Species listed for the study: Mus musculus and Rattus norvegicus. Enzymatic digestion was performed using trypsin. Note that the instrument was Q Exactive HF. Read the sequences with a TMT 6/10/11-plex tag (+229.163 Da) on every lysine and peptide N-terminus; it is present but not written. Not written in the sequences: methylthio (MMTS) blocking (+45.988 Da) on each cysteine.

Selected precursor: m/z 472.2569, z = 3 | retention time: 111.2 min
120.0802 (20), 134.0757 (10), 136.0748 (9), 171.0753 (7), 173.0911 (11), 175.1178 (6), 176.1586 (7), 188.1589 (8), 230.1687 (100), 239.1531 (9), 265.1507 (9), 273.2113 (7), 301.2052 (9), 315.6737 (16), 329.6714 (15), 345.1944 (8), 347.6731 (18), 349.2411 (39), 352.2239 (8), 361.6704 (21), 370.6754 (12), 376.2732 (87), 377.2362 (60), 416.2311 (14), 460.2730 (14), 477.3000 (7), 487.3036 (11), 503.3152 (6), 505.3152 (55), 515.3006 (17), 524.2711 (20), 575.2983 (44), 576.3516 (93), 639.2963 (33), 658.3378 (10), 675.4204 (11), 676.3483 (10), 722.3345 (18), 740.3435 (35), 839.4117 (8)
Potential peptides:
#1 FM[Oxidation]DTVAEK (99%)
Elemental formula: C57[13C]8H105N11[15N]2O19S; Monoisotopic mass: 1413.7579 Da; Precursor error: -6.4 ppm; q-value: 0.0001; Residues whose order the peaks leave open: none
Fragment annotation:
mz,ion
120.0802,imm. F
230.1687,whole tag
349.2411,a1
376.2732,y1
377.2362,b1
460.2730,b2-CH4SO
487.3036,y2-H2O
505.3152,y2
524.2711,b2
575.2983,b3-CH4SO
576.3516,y3
639.2963,b3
675.4204,y4
676.3483,b4-CH4SO
722.3345,b4-H2O
740.3435,b4
839.4117,b5